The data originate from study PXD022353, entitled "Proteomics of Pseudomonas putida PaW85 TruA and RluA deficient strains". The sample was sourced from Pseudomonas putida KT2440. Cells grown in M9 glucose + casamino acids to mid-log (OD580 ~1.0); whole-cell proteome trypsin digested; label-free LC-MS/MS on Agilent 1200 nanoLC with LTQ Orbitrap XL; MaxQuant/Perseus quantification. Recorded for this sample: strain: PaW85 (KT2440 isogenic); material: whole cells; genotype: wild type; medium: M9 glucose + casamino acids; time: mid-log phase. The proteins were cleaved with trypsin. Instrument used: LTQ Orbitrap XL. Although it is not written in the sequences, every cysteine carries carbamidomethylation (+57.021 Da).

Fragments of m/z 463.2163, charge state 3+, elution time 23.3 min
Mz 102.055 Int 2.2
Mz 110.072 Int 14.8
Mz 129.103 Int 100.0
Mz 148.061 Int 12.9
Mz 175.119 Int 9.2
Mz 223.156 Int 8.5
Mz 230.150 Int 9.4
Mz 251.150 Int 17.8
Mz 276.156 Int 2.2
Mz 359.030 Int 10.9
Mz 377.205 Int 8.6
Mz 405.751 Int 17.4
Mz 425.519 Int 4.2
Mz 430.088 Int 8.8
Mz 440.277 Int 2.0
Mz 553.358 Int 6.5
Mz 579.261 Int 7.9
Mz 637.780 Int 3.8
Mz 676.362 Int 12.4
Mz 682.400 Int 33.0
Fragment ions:
y1 +E	148.06
y2 +K	276.16
y3 +T	377.21
y5 +SD	579.26
y11²⁺	637.78
y11³⁺	425.52
b2 +LH	251.15
a2	223.16
E immonium	102.06
H immonium	110.07
Candidate sequences:
1. LHKDADESDTKE	0.99
Modified residues: none | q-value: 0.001 | Protein: Ribosome-binding factor A (rbfA, Q88DV8) | Protein's organism: Pseudomonas putida